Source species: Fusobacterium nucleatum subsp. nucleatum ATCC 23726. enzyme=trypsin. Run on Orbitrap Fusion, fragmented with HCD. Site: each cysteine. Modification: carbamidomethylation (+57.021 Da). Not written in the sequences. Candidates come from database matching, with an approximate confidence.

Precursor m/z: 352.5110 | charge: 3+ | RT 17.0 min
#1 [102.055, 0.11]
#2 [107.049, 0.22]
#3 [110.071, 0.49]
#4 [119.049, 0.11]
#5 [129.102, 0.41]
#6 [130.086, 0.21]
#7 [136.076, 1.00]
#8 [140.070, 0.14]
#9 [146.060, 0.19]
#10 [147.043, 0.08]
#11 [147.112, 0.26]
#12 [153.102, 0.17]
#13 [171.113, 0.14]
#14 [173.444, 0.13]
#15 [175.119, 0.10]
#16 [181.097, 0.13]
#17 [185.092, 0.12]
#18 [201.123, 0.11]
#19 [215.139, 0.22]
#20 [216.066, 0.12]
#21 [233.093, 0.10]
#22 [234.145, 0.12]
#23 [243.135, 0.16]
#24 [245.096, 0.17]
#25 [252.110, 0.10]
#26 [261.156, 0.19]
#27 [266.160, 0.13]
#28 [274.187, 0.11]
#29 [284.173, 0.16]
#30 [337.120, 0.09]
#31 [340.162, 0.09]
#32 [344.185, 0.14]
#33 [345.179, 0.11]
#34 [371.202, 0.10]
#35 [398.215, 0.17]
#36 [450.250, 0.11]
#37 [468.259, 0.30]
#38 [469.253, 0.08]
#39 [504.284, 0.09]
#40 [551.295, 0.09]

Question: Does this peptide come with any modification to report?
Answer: Yes. On the peptide: oxidation on M5.

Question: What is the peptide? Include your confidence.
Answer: LETPM(ox)PSHK
Match confidence: 99%

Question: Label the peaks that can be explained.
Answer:
  147.11 y(1)
  284.17 y(2)
  371.20 y(3)
  468.26 y(4)
  243.14 b(2)
  344.19 b(3)
  129.10 y(1)-H2O
  130.09 y(1)-NH3
  266.16 y(2)-H2O
  450.25 y(4)-H2O
  551.30 y(5)-CH4SO
  215.14 a(2)
  102.06 immonium E
  110.07 immonium H

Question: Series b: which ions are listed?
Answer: b2 and b3.

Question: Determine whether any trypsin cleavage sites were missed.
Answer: Missed sites: 0.